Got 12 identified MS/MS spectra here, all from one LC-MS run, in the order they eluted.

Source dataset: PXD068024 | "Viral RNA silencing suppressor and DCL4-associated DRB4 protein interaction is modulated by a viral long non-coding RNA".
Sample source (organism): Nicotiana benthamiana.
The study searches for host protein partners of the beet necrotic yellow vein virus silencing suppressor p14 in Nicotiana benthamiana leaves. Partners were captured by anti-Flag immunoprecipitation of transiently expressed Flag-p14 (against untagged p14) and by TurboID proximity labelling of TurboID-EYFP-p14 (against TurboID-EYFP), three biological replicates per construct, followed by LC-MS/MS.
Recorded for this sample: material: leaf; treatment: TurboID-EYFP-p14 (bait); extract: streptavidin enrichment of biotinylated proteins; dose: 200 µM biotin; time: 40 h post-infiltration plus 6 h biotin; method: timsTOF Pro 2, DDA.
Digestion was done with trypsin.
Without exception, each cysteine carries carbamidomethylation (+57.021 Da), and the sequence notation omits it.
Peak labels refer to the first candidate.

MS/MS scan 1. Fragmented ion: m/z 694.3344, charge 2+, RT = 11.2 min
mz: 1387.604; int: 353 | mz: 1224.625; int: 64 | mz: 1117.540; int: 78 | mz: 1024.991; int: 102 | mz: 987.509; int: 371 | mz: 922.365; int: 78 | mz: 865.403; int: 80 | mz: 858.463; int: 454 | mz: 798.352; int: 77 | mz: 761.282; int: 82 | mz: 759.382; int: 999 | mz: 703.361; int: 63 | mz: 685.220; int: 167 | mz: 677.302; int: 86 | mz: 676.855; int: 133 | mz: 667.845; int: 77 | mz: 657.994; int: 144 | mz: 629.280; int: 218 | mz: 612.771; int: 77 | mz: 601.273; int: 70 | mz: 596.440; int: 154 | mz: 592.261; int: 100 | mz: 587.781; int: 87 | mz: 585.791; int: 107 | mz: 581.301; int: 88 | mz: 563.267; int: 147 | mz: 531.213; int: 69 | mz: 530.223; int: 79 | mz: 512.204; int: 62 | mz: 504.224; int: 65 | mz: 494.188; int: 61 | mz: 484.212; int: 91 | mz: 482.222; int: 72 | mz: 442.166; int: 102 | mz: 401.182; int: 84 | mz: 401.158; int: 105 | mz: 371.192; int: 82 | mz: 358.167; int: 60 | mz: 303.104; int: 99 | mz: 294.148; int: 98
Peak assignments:
* 563.267 = y(5)
* 759.382 = y(7)
* 858.463 = y(8)
* 987.509 = y(9)
* 629.280 = b(6)
* 371.192 = y(7)-H2O^2+
* 585.791 = y(11)-NH3^2+
* 512.204 = b(5)-H2O
Best hit: EAAEEVPVTEGEK
Confidence: good, 90%
Precursor mass error: +2.0 ppm | Share of listed intensity explained: 44% | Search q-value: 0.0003

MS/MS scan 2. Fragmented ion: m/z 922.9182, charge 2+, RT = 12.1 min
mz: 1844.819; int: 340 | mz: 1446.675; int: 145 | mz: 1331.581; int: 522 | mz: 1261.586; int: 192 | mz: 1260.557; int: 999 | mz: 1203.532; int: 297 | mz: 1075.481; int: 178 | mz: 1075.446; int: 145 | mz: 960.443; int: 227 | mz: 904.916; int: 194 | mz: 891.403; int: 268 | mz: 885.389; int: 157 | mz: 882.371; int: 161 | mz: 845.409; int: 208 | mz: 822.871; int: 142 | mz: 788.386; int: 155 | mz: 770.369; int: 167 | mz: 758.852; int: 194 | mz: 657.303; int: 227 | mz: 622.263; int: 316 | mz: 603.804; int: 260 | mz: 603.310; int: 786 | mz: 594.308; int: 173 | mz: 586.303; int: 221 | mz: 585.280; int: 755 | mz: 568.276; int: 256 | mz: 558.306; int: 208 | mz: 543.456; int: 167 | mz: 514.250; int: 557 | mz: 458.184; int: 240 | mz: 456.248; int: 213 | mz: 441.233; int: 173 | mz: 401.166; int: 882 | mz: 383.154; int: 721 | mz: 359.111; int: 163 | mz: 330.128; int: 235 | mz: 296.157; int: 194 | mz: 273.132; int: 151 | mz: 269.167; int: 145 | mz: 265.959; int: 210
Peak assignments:
* 788.386 = y(7)
* 845.409 = y(8)
* 960.443 = y(9)
* 1075.481 = y(10)
* 1203.532 = y(11)
* 1260.557 = y(12)
* 1331.581 = y(13)
* 822.871 = y(16)^2+
* 330.128 = b(3)
* 401.166 = b(4)
* 514.250 = b(5)
* 585.280 = b(6)
* 770.369 = b(8)
* 885.389 = b(9)
* 622.263 = y(12)-NH3^2+
* 383.154 = b(4)-H2O
* 1844.819 = precursor
Best hit: EAEALAGQDDGGGEQLER
Confidence: firm, 99%
Precursor mass error: +1.9 ppm | Share of listed intensity explained: 57% | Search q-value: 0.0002

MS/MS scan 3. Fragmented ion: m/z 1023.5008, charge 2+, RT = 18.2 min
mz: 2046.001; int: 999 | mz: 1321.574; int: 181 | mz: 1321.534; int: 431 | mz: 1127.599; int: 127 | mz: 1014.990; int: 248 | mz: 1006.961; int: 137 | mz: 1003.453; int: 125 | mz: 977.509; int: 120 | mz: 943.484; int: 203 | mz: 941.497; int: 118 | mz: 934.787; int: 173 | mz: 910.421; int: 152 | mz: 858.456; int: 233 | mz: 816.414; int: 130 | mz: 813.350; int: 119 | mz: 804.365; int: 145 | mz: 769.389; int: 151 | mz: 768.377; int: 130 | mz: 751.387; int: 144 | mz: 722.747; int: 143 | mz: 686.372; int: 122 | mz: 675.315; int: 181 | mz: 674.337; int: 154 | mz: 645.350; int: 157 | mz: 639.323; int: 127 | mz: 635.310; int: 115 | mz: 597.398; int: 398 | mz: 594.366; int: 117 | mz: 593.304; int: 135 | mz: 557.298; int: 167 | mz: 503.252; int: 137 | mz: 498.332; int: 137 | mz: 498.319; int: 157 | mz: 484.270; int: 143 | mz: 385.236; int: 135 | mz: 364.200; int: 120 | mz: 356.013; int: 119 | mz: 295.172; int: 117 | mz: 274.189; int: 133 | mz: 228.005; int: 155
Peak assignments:
* 274.189 = y(2)
* 503.252 = y(4)
* 674.337 = y(6)
* 1003.453 = y(9)
* 1321.534 = y(12)
* 910.421 = y(17)^2+
* 498.332 = b(5)
* 597.398 = b(6)
* 1014.990 = precursor-NH3^2+
* 2046.001 = precursor
Best hit: ILTAVVQGM[Oxidation]NAEEGNNDVR
Confidence: good, 90%
Precursor mass error: +1.1 ppm | Share of listed intensity explained: 40% | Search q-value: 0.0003

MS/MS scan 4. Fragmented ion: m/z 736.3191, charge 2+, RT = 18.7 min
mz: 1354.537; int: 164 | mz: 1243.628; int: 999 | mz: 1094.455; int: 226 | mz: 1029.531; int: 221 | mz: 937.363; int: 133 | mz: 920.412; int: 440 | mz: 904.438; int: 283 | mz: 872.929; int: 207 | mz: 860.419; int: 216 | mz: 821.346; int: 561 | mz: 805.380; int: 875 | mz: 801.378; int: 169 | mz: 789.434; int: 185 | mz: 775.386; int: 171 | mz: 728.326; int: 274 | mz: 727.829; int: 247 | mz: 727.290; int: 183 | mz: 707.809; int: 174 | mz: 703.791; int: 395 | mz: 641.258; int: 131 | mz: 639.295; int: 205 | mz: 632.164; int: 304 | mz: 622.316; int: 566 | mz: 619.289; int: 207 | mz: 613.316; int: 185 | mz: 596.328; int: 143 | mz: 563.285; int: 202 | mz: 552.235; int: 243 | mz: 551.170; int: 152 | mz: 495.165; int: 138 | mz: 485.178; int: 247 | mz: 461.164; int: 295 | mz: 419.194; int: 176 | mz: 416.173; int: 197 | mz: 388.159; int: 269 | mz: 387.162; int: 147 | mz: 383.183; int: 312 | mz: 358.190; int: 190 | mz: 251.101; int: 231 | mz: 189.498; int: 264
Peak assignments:
* 619.289 = y(4)
* 821.346 = y(6)
* 920.412 = y(7)
* 1094.455 = y(9)
* 552.235 = b(5)
* 1354.537 = y(11)-H2O
Best hit: VDYSSVSDEEWR
Confidence: good, 90%
Precursor mass error: -1.8 ppm | Share of listed intensity explained: 17% | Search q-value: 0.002

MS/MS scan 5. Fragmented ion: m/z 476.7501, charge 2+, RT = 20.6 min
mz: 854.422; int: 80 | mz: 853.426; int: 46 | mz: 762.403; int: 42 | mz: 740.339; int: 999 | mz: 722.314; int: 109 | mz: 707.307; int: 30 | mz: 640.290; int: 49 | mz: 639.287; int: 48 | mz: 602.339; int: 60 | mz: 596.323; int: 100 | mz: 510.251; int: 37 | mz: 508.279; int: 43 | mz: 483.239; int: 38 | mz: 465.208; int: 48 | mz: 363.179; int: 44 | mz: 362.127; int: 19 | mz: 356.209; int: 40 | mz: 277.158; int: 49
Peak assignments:
* 363.179 = y(3)
* 510.251 = y(4)
* 639.287 = y(5)
* 740.339 = y(6)
* 853.426 = y(7)
Best hit: VITEFGMR
Confidence: firm, 99%
Precursor mass error: +0.9 ppm | Share of listed intensity explained: 62% | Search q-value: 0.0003

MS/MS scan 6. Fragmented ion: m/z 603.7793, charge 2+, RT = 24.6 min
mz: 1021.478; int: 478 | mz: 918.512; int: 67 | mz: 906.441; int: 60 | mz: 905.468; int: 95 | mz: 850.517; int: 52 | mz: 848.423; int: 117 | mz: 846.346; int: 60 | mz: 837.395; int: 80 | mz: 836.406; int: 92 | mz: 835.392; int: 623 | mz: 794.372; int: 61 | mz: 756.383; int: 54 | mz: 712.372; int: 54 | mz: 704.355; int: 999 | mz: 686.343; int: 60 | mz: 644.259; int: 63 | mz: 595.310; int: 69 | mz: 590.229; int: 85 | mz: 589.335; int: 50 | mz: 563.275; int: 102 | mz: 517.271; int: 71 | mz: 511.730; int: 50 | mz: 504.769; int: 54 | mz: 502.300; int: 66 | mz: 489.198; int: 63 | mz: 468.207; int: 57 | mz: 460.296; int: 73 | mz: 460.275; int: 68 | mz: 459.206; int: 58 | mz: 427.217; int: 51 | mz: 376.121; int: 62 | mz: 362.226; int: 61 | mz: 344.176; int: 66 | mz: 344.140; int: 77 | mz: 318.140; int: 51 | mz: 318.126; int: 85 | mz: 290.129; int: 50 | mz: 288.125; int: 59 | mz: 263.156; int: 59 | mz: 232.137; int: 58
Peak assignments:
* 460.296 = y(4)
* 589.335 = y(5)
* 704.355 = y(6)
* 835.392 = y(7)
* 1021.478 = y(8)
* 846.346 = b(8)
* 686.343 = y(6)-H2O
* 318.126 = internal WM
Best hit: GGAWMDEVVSR
Confidence: firm, 99%
Precursor mass error: -4.9 ppm | Share of listed intensity explained: 53% | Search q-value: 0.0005

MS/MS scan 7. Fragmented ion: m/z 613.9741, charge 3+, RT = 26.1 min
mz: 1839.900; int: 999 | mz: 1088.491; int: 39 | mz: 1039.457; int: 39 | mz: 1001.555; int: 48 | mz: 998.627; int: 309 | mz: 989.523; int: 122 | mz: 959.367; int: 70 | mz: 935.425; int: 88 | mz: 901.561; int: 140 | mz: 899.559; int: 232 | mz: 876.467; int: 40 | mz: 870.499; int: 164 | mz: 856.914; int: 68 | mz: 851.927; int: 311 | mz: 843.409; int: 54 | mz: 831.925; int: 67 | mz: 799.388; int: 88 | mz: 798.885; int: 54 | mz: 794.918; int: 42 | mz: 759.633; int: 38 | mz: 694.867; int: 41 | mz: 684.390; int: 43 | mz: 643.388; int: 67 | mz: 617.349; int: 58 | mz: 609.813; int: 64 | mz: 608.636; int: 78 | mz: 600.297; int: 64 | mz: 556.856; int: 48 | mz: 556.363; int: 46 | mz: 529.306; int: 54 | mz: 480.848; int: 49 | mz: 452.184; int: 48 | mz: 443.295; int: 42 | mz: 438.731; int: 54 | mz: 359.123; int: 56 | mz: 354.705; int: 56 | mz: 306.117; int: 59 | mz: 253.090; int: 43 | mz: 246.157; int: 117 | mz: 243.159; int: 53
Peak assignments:
* 246.157 = y(2)
* 609.813 = y(11)^2+
* 694.867 = y(13)^2+
* 851.927 = y(16)^2+
* 253.090 = b(2)
* 452.184 = b(4)
* 799.388 = y(7)-NH3
* 1088.491 = y(10)-NH3
* 843.409 = y(16)-NH3^2+
* 306.117 = b(3)-H2O
* 935.425 = b(9)-H2O
* 1839.900 = precursor
Best hit: HDAQGLLSMAIADRDAR
Confidence: good, 90%
Precursor mass error: -2.9 ppm | Share of listed intensity explained: 47% | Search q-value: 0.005

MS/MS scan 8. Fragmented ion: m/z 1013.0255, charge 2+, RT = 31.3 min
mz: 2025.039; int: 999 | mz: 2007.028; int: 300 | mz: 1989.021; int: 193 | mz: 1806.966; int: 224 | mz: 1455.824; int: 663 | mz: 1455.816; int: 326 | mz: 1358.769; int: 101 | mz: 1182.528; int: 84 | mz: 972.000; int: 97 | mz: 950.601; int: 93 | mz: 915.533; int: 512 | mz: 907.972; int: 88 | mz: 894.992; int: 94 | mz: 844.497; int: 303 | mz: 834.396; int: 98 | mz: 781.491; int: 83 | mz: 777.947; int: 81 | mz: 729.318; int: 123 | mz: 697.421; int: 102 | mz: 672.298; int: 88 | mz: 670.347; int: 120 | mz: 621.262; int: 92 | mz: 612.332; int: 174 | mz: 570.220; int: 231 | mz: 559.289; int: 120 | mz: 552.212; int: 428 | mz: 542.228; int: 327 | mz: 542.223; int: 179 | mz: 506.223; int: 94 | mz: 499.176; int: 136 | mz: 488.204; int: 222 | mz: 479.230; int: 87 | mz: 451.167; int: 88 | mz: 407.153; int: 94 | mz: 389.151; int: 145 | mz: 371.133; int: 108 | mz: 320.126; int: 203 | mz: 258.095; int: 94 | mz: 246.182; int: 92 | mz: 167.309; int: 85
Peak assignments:
* 246.182 = y(2)
* 844.497 = y(8)
* 915.533 = y(9)
* 1358.769 = y(14)
* 1455.824 = y(15)
* 1806.966 = y(18)
* 320.126 = b(3)
* 570.220 = b(5)
* 950.601 = y(10)-CH4SO
* 389.151 = b(4)-H2O
* 506.223 = b(5)-CH4SO
* 552.212 = b(5)-H2O
* 542.228 = a(5)
* 2025.039 = precursor
Best hit: M[Oxidation]ATSYPSGTVVAPM[Oxidation]AGLLVK
Confidence: good, 90%
Precursor mass error: +2.1 ppm | Share of listed intensity explained: 57% | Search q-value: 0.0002

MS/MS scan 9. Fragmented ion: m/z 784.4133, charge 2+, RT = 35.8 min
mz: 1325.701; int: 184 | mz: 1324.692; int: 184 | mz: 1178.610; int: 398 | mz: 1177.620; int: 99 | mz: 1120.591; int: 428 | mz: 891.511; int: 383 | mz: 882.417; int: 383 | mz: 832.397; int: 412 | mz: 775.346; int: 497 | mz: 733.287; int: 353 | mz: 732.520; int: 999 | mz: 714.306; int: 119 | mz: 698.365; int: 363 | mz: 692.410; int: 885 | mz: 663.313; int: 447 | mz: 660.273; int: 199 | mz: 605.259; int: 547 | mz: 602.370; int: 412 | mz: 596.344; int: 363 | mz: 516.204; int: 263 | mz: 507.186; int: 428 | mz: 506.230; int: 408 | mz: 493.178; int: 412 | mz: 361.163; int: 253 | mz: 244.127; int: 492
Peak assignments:
* 692.410 = y(6)
* 1120.591 = y(10)
* 1177.620 = y(11)
* 1324.692 = y(12)
* 698.365 = y(13)^2+
* 244.127 = b(3)
* 660.273 = b(7)-H2O
* 1325.701 = y(12) isotope
Best hit: TAAFGDDVVIVAAYR
Confidence: good, 90%
Precursor mass error: +5.0 ppm | Share of listed intensity explained: 29% | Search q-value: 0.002

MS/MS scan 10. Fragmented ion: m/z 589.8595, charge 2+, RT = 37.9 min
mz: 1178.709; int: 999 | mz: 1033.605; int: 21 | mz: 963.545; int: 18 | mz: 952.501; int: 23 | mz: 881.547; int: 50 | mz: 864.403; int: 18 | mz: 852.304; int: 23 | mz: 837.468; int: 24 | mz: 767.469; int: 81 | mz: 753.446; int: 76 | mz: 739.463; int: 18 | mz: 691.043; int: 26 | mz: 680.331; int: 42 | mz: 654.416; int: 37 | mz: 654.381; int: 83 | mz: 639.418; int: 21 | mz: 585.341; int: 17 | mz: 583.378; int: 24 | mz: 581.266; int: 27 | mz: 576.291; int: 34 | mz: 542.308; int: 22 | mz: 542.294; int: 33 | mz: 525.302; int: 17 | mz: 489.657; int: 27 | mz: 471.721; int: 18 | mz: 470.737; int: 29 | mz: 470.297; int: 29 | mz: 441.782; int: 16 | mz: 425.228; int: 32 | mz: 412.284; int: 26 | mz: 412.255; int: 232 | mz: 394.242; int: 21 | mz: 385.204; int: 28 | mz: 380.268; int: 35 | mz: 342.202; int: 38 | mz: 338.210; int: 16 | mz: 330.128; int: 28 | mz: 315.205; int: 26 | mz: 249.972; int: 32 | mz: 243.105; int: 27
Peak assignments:
* 315.205 = y(3)
* 412.255 = y(4)
* 753.446 = y(7)
* 881.547 = y(8)
* 654.381 = b(6)
* 767.469 = b(7)
* 394.242 = y(4)-H2O
* 1178.709 = precursor
* 342.202 = internal DLL
* 470.297 = internal LKDL
Best hit: [Acetyl]-AALKDLLPPAK
Confidence: firm, 99%
Precursor mass error: -2.2 ppm | Share of listed intensity explained: 68% | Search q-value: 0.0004

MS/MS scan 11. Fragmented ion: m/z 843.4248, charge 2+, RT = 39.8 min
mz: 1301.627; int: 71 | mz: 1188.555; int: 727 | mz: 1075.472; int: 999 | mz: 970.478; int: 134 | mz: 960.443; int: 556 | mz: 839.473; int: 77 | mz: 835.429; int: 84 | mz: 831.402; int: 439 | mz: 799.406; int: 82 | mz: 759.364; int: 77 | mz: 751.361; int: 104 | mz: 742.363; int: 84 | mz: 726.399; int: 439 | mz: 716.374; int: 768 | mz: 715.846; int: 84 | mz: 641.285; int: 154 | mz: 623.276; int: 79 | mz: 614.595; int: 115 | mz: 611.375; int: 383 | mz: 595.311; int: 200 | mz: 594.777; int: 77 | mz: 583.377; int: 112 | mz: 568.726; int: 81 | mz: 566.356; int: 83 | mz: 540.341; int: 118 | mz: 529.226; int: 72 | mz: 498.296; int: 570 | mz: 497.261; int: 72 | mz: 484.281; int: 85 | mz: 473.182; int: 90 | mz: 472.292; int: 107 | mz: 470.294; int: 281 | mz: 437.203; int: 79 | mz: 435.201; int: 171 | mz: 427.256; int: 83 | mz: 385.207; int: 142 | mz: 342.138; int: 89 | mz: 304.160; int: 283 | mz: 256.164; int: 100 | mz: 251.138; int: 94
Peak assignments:
* 304.160 = y(2)
* 435.201 = y(3)
* 716.374 = y(6)
* 831.402 = y(7)
* 960.443 = y(8)
* 1075.472 = y(9)
* 1188.555 = y(10)
* 594.777 = y(10)^2+
* 1301.627 = y(11)
* 715.846 = y(12)^2+
* 751.361 = y(13)^2+
* 256.164 = b(3)
* 385.207 = b(4)
* 498.296 = b(5)
* 611.375 = b(6)
* 726.399 = b(7)
* 970.478 = b(9)
* 529.226 = y(9)-H2O^2+
* 742.363 = y(13)-H2O^2+
* 470.294 = a(5)
* 583.377 = a(6)
* 427.256 = internal LAEL
Best hit: ALAELLDEDPALMER
Confidence: firm, 99%
Precursor mass error: +0.5 ppm | Share of listed intensity explained: 79% | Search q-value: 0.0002

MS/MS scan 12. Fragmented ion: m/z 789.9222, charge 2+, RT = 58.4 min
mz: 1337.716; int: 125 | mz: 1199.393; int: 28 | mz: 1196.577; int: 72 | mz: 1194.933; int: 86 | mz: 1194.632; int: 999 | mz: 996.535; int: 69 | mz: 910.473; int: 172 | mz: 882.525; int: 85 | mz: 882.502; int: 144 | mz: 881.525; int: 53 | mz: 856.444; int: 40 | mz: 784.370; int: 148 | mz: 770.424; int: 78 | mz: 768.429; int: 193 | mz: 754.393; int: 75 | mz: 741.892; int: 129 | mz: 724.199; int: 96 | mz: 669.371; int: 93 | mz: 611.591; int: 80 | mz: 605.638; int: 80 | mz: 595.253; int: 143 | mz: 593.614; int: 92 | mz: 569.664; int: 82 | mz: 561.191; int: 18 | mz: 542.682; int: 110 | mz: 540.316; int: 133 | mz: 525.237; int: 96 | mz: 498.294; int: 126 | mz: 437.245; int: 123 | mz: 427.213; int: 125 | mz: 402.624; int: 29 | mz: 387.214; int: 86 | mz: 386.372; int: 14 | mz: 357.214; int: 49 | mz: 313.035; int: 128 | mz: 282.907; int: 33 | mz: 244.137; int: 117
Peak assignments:
* 540.316 = y(4)
* 669.371 = y(5)
* 768.429 = y(6)
* 881.525 = y(7)
* 996.535 = y(8)
* 1194.632 = y(10)
* 754.393 = y(13)^2+
* 910.473 = b(9)
Best hit: AALEPTDLVEVFFK
Confidence: firm, 99%
Precursor mass error: -2.7 ppm | Share of listed intensity explained: 41% | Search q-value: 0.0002